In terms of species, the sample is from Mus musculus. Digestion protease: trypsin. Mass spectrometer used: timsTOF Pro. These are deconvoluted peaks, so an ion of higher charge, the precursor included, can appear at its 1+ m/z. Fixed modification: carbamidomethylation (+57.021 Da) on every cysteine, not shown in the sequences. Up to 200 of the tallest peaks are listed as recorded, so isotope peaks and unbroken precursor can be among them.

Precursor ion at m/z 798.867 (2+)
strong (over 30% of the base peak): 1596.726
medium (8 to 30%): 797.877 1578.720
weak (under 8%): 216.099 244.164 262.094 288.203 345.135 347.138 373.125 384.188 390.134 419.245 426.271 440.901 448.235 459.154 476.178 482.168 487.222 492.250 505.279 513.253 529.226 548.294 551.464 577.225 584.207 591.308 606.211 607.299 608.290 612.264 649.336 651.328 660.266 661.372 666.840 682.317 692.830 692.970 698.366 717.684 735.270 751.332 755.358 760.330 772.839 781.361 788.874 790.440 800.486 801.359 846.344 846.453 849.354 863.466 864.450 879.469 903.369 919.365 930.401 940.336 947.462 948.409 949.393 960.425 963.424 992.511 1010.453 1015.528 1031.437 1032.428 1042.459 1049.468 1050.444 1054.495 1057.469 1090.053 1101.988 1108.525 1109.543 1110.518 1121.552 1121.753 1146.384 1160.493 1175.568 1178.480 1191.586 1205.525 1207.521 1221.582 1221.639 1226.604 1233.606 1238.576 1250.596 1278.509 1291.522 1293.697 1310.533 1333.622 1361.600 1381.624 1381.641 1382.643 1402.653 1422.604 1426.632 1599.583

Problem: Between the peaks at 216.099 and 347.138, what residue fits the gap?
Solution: The spacing of 131.039 matches methionine (M), whose residue mass is 131.040.

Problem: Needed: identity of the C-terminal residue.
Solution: The residue is arginine (R).

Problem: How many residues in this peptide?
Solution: The peptide has 12 residues.

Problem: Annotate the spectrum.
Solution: y2 at 288.203, y3 at 419.245, y4 at 548.294, y5 at 649.336, y6 at 863.466, y7 at 992.511, y8 at 1121.552, y9 at 1250.596, y10 at 1381.641, y11^2 at 755.358, b2 at 216.099, b3 at 347.138, b4 at 476.178, b7 at 948.409, b9 at 1178.480, b11 at 1422.604, y6-17 at 846.453, y10-18^2 at 682.317, b4-17 at 459.154, b7-18 at 930.401, b8-18 at 1031.437, b9-18 at 1160.493, b10-18 at 1291.522, precursor at 1596.726, int MEE at 390.134, y10+i at 1382.643

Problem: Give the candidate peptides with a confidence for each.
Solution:
  SQMEEEK(+86.04)TEMIR (prob. 90%)

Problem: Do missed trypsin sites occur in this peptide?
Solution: No.

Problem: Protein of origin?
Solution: 1-phosphatidylinositol 4,5-bisphosphate phosphodiesterase beta-1 (Plcb1, Q9Z1B3), residues 1089 to 1100 (other genes whose proteins hold it: 1).